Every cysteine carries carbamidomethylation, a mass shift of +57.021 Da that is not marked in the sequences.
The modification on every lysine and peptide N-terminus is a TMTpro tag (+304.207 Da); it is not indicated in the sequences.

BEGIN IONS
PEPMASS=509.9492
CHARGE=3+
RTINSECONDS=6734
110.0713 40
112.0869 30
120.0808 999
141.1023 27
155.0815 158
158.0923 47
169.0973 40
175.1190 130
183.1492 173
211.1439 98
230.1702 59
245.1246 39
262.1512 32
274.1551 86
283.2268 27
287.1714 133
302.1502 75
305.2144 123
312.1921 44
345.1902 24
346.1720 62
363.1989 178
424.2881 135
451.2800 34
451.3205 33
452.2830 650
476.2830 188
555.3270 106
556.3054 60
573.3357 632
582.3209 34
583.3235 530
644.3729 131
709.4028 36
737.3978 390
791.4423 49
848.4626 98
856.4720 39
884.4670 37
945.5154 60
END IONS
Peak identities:
m/z 175.12: y1
m/z 262.15: y2
m/z 363.20: y3
m/z 476.28: y4
m/z 573.34: y5
m/z 287.17: y5 2+
m/z 644.37: y6
m/z 791.44: y7
m/z 848.46: y8
m/z 945.52: y9
m/z 452.28: b1
m/z 583.32: b2
m/z 737.40: b4
m/z 884.47: b5
m/z 158.09: y1-NH3
m/z 245.12: y2-NH3
m/z 345.19: y3-H2O
m/z 346.17: y3-NH3
m/z 556.31: y5-NH3
m/z 424.29: a1
m/z 555.33: a2
m/z 709.40: a4
m/z 856.47: a5
m/z 141.10: int(AP-CO)
m/z 155.08: int(PG)
m/z 169.10: int(AP)
m/z 183.15: int(PL-CO)
m/z 211.14: int(PL)
m/z 302.15: int(PGF)
m/z 312.19: int(PLT)
m/z 112.09: R-NH3 immonium
m/z 120.08: F immonium
m/z 305.21: tag ion
Possible peptides:
- FMPGFAPLTSR	near certain
Modifications: only the fixed ones
Calculated monoisotopic mass: 1526.8240 Da
Mass error: +1.2 ppm
Cleavage: one end was not made by the enzyme

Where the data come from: Material from Homo sapiens was analysed. For digestion, trypsin was used. Mass spectrometer: Orbitrap Exploris 480. Fragmentation method: HCD.